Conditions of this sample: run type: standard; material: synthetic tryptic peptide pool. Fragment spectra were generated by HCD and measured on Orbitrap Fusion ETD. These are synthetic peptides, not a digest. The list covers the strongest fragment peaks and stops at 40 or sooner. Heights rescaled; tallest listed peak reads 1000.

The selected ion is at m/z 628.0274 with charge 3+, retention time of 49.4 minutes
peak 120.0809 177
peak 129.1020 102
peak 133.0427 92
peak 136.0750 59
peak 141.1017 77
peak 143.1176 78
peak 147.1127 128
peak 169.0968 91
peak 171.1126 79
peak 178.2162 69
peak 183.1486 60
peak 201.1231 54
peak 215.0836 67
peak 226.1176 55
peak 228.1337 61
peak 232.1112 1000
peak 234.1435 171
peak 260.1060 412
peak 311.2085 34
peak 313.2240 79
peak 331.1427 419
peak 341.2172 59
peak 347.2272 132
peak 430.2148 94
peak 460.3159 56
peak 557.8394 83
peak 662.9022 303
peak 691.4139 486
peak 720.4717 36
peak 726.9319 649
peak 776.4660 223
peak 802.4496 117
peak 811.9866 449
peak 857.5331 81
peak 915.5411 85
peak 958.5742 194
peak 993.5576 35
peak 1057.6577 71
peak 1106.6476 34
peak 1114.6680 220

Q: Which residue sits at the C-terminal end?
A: Lysine, symbol K.

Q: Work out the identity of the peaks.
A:
* 120.0809 = immonium F
* 129.1020 = y1-18
* 133.0427 = a1
* 143.1176 = int. VA-28
* 147.1127 = y1
* 171.1126 = int. VA
* 201.1231 = int. VT
* 226.1176 = int. AGP
* 228.1337 = int. VAG
* 232.1112 = a2
* 234.1435 = y2
* 260.1060 = b2
* 331.1427 = b3
* 341.2172 = int. VAVA
* 347.2272 = y3
* 430.2148 = b4
* 460.3159 = y4
* 557.8394 = y10^2
* 662.9022 = y12^2
* 691.4139 = y13^2
* 720.4717 = y6
* 726.9319 = y14^2
* 776.4660 = y15^2
* 811.9866 = y16^2
* 857.5331 = y7
* 958.5742 = y8
* 1057.6577 = y9
* 1114.6680 = y10

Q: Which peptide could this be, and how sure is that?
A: C(cam)VAVAGPLGVTHFLILSK (99%)

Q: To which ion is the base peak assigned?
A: The ion a2 accounts for m/z 232.1112: the first 2 residues (CV), charge 1+, minus CO.

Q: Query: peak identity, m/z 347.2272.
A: The ion at m/z 347.2272 is y3, corresponding to the last 3 residues (LSK), charge 1+.